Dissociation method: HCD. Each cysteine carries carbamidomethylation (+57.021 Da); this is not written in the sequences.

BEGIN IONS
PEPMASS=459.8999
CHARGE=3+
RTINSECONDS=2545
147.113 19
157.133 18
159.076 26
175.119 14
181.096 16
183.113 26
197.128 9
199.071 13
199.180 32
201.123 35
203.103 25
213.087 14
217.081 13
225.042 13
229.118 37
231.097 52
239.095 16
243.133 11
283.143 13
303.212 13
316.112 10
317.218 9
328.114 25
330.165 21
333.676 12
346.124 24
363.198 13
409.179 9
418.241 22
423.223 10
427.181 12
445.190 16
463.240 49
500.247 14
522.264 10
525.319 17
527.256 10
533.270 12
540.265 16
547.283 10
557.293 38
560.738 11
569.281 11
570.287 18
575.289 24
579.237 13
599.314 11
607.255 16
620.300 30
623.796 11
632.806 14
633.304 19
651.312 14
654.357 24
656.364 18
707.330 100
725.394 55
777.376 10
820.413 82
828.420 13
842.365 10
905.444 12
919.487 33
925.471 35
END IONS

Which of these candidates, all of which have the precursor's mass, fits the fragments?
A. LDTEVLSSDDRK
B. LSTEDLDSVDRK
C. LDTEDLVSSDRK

The answer is A. Ion types: b and y; matched: 12 for A, 5 for B and 8 for C.

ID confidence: 99%
Identified fragments: [(147.113, "y1"), (303.212, "y2"), (418.241, "y3"), (533.270, "y4"), (620.300, "y5"), (707.330, "y6"), (820.413, "y7"), (919.487, "y8"), (575.289, "y10++"), (632.806, "y11++"), (229.118, "b2"), (330.165, "b3"), (623.796, "y11-H2O++"), (540.265, "b5-H2O"), (201.123, "a2"), (328.114, "int. DTE-H2O"), (346.124, "int. DTE"), (445.190, "int. DTEV"), (633.304, "y11++ M+1")]